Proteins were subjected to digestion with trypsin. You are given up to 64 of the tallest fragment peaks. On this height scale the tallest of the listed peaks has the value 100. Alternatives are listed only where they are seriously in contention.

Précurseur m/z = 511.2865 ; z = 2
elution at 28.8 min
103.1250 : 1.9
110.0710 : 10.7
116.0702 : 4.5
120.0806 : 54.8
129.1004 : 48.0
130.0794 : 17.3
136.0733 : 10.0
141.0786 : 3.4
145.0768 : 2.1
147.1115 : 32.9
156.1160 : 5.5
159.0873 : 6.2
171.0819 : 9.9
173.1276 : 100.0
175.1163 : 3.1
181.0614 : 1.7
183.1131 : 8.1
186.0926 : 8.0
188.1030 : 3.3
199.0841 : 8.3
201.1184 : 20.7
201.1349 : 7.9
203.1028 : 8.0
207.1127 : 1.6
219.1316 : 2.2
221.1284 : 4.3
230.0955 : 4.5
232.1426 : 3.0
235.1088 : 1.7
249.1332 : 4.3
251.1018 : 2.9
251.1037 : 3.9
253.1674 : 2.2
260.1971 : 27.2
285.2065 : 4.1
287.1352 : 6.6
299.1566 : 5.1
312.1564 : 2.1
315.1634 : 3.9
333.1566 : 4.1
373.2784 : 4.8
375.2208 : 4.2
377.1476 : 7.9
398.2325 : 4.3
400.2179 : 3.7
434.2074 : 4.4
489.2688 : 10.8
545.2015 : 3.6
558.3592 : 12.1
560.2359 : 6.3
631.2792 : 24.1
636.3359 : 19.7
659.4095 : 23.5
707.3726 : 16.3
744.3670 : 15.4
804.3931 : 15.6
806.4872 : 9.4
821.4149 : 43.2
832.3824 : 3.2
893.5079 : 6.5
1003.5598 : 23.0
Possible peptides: {"QSFTNAILK": "99%"}
Formula: C46H76N12O14; Theoretical neutral mass: 1020.5604 Da; Precursor error: -1.9 ppm; Intensity explained: 39%; Backbone bonds with an ion: 7 of 8; Order not fixed by the main ion series: N5-A6
Explained peaks: 147.1115 [y1], 260.1971 [y2], 373.2784 [y3], 558.3592 [y5], 659.4095 [y6], 806.4872 [y7], 893.5079 [y8], 129.1004 [y1-H2O], 560.2359 [b5-H2O], 631.2792 [b6-H2O], 744.3670 [b7-H2O], 188.1030 [a2], 287.1352 [int TNA], 400.2179 [int TNAI], 120.0806 [Imm-F]